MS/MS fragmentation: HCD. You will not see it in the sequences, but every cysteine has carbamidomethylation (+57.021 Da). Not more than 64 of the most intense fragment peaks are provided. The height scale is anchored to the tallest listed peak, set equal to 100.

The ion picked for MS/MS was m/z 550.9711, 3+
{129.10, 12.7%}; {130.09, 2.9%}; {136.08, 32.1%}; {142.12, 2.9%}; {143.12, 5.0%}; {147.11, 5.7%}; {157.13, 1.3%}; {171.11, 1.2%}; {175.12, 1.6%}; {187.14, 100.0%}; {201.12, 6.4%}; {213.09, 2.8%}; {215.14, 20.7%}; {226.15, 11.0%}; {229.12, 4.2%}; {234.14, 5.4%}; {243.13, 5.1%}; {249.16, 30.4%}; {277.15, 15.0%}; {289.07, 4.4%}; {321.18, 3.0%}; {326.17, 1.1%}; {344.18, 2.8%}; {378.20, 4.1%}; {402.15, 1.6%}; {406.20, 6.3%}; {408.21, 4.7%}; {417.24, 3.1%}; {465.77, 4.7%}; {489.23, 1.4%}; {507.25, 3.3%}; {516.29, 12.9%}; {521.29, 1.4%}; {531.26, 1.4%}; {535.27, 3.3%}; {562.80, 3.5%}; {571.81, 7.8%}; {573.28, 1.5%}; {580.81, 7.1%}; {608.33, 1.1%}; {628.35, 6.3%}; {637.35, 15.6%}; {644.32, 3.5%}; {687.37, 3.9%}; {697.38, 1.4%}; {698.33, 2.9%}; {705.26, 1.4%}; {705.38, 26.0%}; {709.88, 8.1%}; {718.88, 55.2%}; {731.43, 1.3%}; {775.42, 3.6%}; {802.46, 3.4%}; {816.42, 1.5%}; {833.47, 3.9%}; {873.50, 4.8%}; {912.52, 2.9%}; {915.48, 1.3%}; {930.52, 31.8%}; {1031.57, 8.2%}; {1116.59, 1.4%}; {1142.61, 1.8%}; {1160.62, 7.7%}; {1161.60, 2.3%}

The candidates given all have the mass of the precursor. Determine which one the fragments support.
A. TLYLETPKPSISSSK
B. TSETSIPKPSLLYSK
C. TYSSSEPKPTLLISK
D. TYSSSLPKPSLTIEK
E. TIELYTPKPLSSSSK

Answer: A
Counting the matched b and y ions gives 19 for A, 3 for B, 4 for C, 3 for D and 16 for E.

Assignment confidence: 0.99
Interpreted peaks: y1-H2O = 129.10; y1-NH3 = 130.09; imm. Y = 136.08; y1 = 147.11; a2 = 187.14; internal SI = 201.12; b2 = 215.14; internal PK = 226.15; y2 = 234.14; internal LE = 243.13; internal LY-CO = 249.16; internal LY = 277.15; y3 = 321.18; internal LET-H2O = 326.17; internal LET = 344.18; b3 = 378.20; internal YLE = 406.20; y4 = 408.21; y8 2+ = 417.24; y9 2+ = 465.77; internal YLET = 507.25; y10 2+ = 516.29; y11-H2O 2+ = 571.81; y11 2+ = 580.81; y6 = 608.33; y12-H2O 2+ = 628.35; y12 2+ = 637.35; y7-H2O = 687.37; y7 = 705.38; y13-H2O 2+ = 709.88; y13 2+ = 718.88; y14 2+ = 775.42; y8 = 833.47; y9-H2O = 912.52; y9 = 930.52; y10 = 1031.57; y11-H2O = 1142.61; y11 = 1160.62